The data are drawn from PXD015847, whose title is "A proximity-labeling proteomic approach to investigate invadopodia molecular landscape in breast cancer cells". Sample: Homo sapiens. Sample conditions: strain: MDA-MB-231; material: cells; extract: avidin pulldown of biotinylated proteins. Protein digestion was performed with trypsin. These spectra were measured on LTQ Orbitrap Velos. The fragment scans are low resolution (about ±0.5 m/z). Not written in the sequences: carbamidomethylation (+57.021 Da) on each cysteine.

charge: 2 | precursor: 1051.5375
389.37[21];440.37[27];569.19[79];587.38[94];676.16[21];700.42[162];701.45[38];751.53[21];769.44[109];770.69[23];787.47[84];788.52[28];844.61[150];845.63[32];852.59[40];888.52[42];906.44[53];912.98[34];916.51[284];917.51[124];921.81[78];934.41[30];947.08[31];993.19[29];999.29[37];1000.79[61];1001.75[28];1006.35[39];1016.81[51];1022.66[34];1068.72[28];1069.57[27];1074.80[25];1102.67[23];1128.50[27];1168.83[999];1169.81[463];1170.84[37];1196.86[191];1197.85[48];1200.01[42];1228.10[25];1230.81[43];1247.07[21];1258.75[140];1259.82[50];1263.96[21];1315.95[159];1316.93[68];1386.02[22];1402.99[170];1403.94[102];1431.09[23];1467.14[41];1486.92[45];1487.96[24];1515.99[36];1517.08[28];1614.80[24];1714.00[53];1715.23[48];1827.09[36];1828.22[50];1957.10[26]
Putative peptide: [+27.9949]-VQDSEISFPAGVEVQVLEK (0.75); VQDS[+27.9949]EISFPAGVEVQVLEK (0.15)
Measured neutral mass: 2101.060 Da
What each peak is (top candidate): 389.37: y3 | 844.61: y7 | 1000.79: y9 | 1168.83: y11 | 1315.95: y12 | 1402.99: y13 | 1515.99: y14 | 587.38: b5 | 700.42: b6 | 787.47: b7 | 1102.67: b10 | 1258.75: b12 | 1486.92: b14 | 1614.80: b15 | 1827.09: b17 | 1957.10: y18-18 | 440.37: b4-18 | 769.44: b7-18 | 916.51: b8-18 | 1230.81: a12 | 701.45: b6 isotope | 788.52: b7 isotope | 845.63: y7 isotope | 1001.75: y9 isotope | 1169.81: y11 isotope | 1259.82: b12 isotope | 1316.93: y12 isotope | 1403.94: y13 isotope | 1487.96: b14 isotope | 1517.08: y14 isotope | 1828.22: b17 isotope